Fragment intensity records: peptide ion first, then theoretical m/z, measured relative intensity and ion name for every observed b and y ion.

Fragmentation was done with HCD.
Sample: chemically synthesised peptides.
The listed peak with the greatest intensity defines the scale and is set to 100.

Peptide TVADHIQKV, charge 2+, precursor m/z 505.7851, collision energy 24
893.484 ... 5 b8
810.447 ... 100 y7
765.389 ... 33 b7
739.410 ... 14 y6
637.330 ... 12 b6
624.383 ... 12 y5
524.246 ... 9 b5
487.324 ... 6 y4
455.261 ... 10 y8(2+)
447.246 ... 21 b8(2+)
405.727 ... 38 y7(2+)
387.187 ... 5 b4
374.240 ... 8 y3
370.208 ... 2 y6(2+)
312.695 ... 2 y5(2+)
272.160 ... 6 b3
246.181 ... 22 y2
201.123 ... 56 b2
118.086 ... 3 y1

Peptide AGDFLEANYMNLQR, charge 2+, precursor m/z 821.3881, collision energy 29
1398.683 ... 3 y11
1251.615 ... 34 y10
1138.531 ... 100 y9
1009.488 ... 88 y8
981.431 ... 1 b9
938.451 ... 52 y7
824.408 ... 28 y6
704.325 ... 5 b7
661.345 ... 29 y5
633.288 ... 8 b6
530.305 ... 19 y4
505.248 ... 3 y8(2+)
504.245 ... 12 b5
416.262 ... 7 y3
391.161 ... 16 b4
303.178 ... 12 y2
244.093 ... 39 b3
175.119 ... 11 y1
129.066 ... 3 b2

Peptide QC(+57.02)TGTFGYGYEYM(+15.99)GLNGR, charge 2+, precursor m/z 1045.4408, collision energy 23
1542.668 ... 19 y13
1395.600 ... 76 y12
1338.578 ... 29 y11
1175.515 ... 100 y10
1118.494 ... 28 y9
955.430 ... 48 y8
915.367 ... 14 b8
901.396 ... 10 y16(2+)
850.872 ... 12 y15(2+)
826.388 ... 50 y7
771.838 ... 9 y13(2+)
695.282 ... 12 b6
663.324 ... 31 y6
548.213 ... 24 b5
516.289 ... 28 y5
390.144 ... 7 b3
346.183 ... 33 y3
289.096 ... 22 b2
232.140 ... 22 y2
175.119 ... 9 y1

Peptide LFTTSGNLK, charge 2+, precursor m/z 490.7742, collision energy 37
867.457 ... 23 y8
720.389 ... 100 y7
619.341 ... 47 y6
518.293 ... 51 y5
431.261 ... 27 y4
374.240 ... 14 y3
261.160 ... 27 b2
260.197 ... 21 y2
147.113 ... 27 y1

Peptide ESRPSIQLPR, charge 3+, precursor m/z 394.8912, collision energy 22
798.410 ... 6 b7
670.352 ... 14 b6
626.398 ... 2 y5
557.268 ... 18 b5
527.312 ... 10 y9(2+)
513.314 ... 100 y4
483.796 ... 4 y8(2+)
456.251 ... 1 b8(2+)
405.745 ... 1 y7(2+)
399.709 ... 5 b7(2+)
385.256 ... 72 y3
373.183 ... 1 b3
335.680 ... 2 b6(2+)
313.703 ... 2 y5(2+)
272.172 ... 56 y2
257.161 ... 9 y4(2+)
193.132 ... 3 y3(2+)
175.119 ... 7 y1
136.589 ... 4 y2(2+)